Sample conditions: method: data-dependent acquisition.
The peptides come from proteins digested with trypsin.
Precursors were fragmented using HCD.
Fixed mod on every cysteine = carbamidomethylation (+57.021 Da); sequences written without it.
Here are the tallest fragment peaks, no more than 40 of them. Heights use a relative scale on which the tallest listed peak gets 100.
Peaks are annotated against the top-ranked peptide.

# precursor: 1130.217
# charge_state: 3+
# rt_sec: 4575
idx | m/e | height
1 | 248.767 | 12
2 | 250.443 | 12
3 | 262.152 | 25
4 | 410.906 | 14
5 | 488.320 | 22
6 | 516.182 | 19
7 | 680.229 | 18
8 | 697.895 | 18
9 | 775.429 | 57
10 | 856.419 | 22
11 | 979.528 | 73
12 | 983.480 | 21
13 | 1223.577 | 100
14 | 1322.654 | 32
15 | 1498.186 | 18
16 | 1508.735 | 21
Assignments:
262.15 y2+
488.32 y4+
775.43 y7+
979.53 y9+
983.48 b9+
1223.58 y11+
1322.65 y12+
1508.74 y14+
Rank 1: NAQGELEIQVGDEVDVALDAVEDGFGETLLSR, low / NAQGEIEIQVGDEVDVALDAVEDGFGETLLSR, low
The sequence fits with Ile and with Leu.
Precursor neutral mass: 3387.629 Da